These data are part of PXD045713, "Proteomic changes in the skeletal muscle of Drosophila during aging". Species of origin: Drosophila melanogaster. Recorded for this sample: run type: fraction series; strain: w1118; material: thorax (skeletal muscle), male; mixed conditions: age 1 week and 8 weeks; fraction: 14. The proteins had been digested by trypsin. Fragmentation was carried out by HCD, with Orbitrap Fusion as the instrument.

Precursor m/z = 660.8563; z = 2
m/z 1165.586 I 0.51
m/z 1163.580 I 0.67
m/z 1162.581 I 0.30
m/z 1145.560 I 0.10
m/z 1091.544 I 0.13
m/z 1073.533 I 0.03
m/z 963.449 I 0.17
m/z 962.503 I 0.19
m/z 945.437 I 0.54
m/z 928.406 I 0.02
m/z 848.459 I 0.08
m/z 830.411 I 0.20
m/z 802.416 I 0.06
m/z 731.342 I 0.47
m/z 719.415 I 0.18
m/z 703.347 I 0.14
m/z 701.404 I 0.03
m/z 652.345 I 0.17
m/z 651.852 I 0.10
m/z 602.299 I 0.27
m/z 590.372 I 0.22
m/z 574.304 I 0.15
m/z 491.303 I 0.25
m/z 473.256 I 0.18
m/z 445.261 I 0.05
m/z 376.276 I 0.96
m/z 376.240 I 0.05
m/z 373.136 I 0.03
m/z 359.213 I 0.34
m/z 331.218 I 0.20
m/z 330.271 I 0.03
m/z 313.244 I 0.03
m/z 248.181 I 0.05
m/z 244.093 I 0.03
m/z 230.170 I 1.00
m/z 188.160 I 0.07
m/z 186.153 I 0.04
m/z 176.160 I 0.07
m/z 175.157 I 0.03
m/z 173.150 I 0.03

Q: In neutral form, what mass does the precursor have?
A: The m/z less the proton mass (1.00728), all multiplied by 2, is 1319.698 Da.

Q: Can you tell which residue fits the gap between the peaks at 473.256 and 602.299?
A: Subtraction gives 129.043, which matches the residue mass of glutamate (E) (129.043).

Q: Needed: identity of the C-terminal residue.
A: That is lysine (K).

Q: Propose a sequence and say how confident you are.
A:
1) [TMT6plex]-ENEEVDK[TMT6plex] [confident]

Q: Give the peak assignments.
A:
ion	m/z
whole tag	230.17
internal-NE	244.09
a1	331.22
b1	359.21
internal-NEE	373.14
y1	376.28
a2	445.26
b2	473.26
y2	491.30
a3	574.30
y3	590.37
b3	602.30
parent-H2O 2+	651.85
parent-NH3 2+	652.35
y4-H2O	701.40
a4	703.35
y4	719.42
b4	731.34
a5	802.42
b5	830.41
y5	848.46
b6-NH3	928.41
b6	945.44
y6	962.50

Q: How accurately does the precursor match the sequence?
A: Calc. m/z 660.8560, error +0.4 ppm.

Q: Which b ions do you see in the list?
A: b1, b2, b3, b4, b5 and b6.

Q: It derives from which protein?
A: Protein Pixie (pix, Q9VSS1), residues 6 to 12.

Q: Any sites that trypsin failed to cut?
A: No, none.